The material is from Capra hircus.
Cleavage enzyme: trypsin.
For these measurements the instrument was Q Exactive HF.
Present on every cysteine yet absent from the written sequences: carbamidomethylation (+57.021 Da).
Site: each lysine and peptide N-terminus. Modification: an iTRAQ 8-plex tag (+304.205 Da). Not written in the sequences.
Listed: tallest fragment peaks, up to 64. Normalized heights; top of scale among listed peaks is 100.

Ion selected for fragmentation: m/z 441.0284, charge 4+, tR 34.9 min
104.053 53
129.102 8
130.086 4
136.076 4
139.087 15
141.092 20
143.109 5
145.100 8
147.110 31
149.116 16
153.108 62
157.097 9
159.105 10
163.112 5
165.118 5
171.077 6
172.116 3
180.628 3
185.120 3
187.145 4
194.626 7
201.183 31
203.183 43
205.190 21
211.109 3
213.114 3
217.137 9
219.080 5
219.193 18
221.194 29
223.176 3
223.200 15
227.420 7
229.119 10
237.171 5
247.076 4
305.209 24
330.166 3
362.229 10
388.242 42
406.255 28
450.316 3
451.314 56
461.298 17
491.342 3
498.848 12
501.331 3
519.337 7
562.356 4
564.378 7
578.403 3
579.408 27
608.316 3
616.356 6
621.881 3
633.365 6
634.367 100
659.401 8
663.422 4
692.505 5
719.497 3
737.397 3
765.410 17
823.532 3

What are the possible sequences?
1. TLDMIKK (prob. 0.98)

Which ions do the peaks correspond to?
104.053 M immonium; 305.209 whole tag; 406.255 b1; 451.314 y1; 491.342 a2; 498.848 y3(2+); 501.331 b2-18; 519.337 b2; 564.378 y4(2+); 616.356 b3-18; 621.881 y5(2+); 634.367 b3; 765.410 b4

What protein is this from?
Endoplasmin (HSP90B1, A0A452E1J7), residues 468 to 474.

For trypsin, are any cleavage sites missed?
1 skipped, after K6.

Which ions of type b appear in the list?
b1, b2, b3 and b4.

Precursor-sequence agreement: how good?
With a calculated m/z of 441.0322, the error comes to -8.7 ppm.